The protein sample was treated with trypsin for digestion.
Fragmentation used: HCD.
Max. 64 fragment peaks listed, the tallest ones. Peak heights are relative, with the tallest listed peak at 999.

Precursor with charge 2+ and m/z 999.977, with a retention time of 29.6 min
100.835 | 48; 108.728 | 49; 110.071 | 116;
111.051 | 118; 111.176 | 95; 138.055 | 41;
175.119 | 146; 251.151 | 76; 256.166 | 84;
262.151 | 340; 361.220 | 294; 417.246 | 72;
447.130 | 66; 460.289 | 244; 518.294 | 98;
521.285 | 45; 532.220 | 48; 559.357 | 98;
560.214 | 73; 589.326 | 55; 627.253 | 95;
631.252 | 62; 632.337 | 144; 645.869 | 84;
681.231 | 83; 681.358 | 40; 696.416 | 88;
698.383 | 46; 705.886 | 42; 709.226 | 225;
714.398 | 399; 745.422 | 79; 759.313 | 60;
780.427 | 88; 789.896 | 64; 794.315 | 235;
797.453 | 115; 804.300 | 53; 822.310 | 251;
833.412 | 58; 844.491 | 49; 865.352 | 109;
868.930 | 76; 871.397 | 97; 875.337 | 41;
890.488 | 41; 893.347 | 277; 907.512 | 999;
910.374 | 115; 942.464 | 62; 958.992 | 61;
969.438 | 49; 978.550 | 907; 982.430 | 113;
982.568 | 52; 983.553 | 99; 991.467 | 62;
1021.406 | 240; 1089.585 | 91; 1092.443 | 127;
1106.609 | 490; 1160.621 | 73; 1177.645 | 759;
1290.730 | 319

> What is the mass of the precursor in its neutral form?
Neutral mass = 2 × (m/z − 1.00728) = 1997.939 Da.

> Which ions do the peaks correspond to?
* 907.512 = y8+
* 978.550 = y9+
* 1177.645 = y11+
* 1106.609 = y10+
* 714.398 = y13++
* 262.151 = y2+
* 1290.730 = y12+
* 361.220 = y3+
* 893.347 = b8+
* 822.310 = b7+
* 460.289 = y4+
* 1021.406 = b9+
* 794.315 = a7+
* 709.226 = b6+
* 175.119 = y1+
* 1092.443 = b10+
* 110.071 = imm(H)
* 865.352 = a8+
* 559.357 = y5+
* 1089.585 = y10-NH3+
* 696.416 = y6+
* 645.869 = y12++
* 681.231 = a6+
* 251.151 = internal HL
* 868.930 = y16++
* 1160.621 = y11-NH3+
* 447.130 = internal ASC[Trioxidation]H
* 789.896 = y14++
* 991.467 = prec-NH3++
* 942.464 = y17++
* 833.412 = y15++
* 589.326 = y11++
* 804.300 = b7-H2O+
* 705.886 = y13-NH3++
* 890.488 = y8-NH3+
* 875.337 = b8-H2O+

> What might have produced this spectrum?
DFASC[Trioxidation]HLAQAPNHVVVSR
Certainty: 90%
Also possible: -

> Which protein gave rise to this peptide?
Serotransferrin (Tf, Q921I1), residues 593 to 610; it is shared, with other genes numbering 1.

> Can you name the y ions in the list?
y1, y2, y3, y4, y5, y6, y8, y9, y10, y11, y12, y13, y14, y15, y16 and y17.

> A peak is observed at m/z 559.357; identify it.
Peak at m/z 559.357, assigned y5+: the last 5 residues (VVVSR), charge 1+.

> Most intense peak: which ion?
For m/z 907.512, the assignment is y8+: the last 8 residues (PNHVVVSR), charge 1+.